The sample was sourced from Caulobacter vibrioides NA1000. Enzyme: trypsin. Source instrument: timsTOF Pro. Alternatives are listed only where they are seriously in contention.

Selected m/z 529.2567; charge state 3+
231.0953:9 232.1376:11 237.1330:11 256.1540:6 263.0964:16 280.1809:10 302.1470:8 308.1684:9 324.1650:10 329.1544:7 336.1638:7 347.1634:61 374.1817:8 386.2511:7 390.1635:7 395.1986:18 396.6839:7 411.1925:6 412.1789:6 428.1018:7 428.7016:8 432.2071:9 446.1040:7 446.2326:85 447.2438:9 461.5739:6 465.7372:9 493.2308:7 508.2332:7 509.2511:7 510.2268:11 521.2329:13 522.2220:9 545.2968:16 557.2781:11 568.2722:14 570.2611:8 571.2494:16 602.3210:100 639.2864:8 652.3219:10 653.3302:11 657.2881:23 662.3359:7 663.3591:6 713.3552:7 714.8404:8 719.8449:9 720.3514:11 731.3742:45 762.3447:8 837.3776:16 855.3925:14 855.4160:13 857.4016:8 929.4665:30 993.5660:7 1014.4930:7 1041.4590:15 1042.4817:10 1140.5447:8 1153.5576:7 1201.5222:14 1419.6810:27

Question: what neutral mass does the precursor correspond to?
By the relation M = (m/z − 1.00728) × 3, M is 1584.748 Da.

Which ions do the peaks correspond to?
232.1376 → y2
347.1634 → y3
446.2326 → y4
545.2968 → y5
602.3210 → y6
731.3742 → y7
929.4665 → y9
1153.5576 → y11
662.3359 → y13 2+
719.8449 → y14 2+
263.0964 → b2
570.2611 → b5
657.2881 → b6
329.1544 → b6 2+
855.3925 → b8
1041.4590 → b10
521.2329 → b10 2+
1140.5447 → b11
713.3552 → y7-H2O
568.2722 → y11-H2O 2+
653.3302 → y13-H2O 2+
639.2864 → b6-H2O
837.3776 → b8-H2O
231.0953 → internal TE
237.1330 → internal VH
308.1684 → internal AVH
324.1650 → internal VHS
395.1986 → internal AVHS
720.3514 → y14 2+ isotope

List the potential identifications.
FDAVHSPTEGVVDGR
Match confidence: secure, 99%
Alternatives: none found

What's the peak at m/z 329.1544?
The peak at m/z 329.1544 is b6 2+: the first 6 residues (FDAVHS), charge 2+.

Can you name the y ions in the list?
y2, y3, y4, y5, y6, y7, y9, y11, y13 and y14.